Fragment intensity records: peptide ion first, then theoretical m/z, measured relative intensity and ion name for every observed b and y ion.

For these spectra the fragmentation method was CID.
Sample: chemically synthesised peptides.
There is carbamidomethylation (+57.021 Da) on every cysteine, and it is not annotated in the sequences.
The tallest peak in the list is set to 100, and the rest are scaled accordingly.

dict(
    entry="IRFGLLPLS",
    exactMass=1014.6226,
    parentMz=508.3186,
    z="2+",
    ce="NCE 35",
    ions=[
    (700.450, 100, "b6"),
    (455.797, 72, "b8^2+"),
    (316.187, 66, "y3"),
    (399.255, 47, "b7^2+"),
    (429.271, 12, "y4"),
    (587.366, 12, "b5"),
    (746.445, 6, "y7"),
    (270.192, 4, "b2"),
    (910.587, 4, "b8"),
    (797.503, 3, "b7"),
    (219.134, 1, "y2")
]
)

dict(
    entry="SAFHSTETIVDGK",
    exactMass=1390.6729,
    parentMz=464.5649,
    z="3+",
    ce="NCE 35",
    ions=[
    (617.309, 100, "y11^2+"),
    (418.230, 94, "y4"),
    (632.361, 37, "y6"),
    (381.206, 30, "y7^2+"),
    (431.190, 27, "b8^2+"),
    (487.733, 27, "b9^2+"),
    (531.314, 27, "y5"),
    (204.134, 25, "y2"),
    (316.684, 22, "y6^2+"),
    (760.326, 17, "b7"),
    (861.374, 17, "b8"),
    (594.780, 16, "b11^2+"),
    (319.161, 13, "y3"),
    (266.160, 9, "y5^2+"),
    (761.404, 9, "y7"),
    (159.076, 8, "b2"),
    (862.452, 7, "y8"),
    (537.267, 5, "b10^2+"),
    (631.283, 5, "b6"),
    (443.204, 4, "b4"),
    (652.828, 4, "y12^2+"),
    (974.458, 3, "b9"),
    (209.618, 2, "y4^2+"),
    (543.775, 2, "y10^2+")
]
)

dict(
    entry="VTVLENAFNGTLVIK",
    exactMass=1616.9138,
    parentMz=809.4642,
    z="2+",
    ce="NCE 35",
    ions=[
    (891.530, 100, "y8"),
    (1076.610, 74, "y10"),
    (744.461, 65, "y7"),
    (1205.652, 60, "y11"),
    (962.567, 41, "y9"),
    (630.419, 36, "y6"),
    (709.406, 36, "y13^2+"),
    (1358.731, 33, "b13"),
    (1471.816, 33, "b14"),
    (727.398, 30, "b7"),
    (1318.737, 24, "y12"),
    (472.349, 20, "y4"),
    (874.467, 20, "b8"),
    (359.265, 17, "y3"),
    (260.197, 14, "y2"),
    (542.318, 14, "b5"),
    (988.510, 14, "b9"),
    (1259.663, 14, "b12"),
    (659.872, 12, "y12^2+"),
    (656.361, 11, "b6"),
    (1146.579, 10, "b11"),
    (573.397, 9, "y5"),
    (759.930, 9, "y14^2+"),
    (413.276, 6, "b4"),
    (1045.531, 5, "b10"),
    (1417.805, 5, "y13"),
    (300.192, 4, "b3"),
    (603.330, 1, "y11^2+")
]
)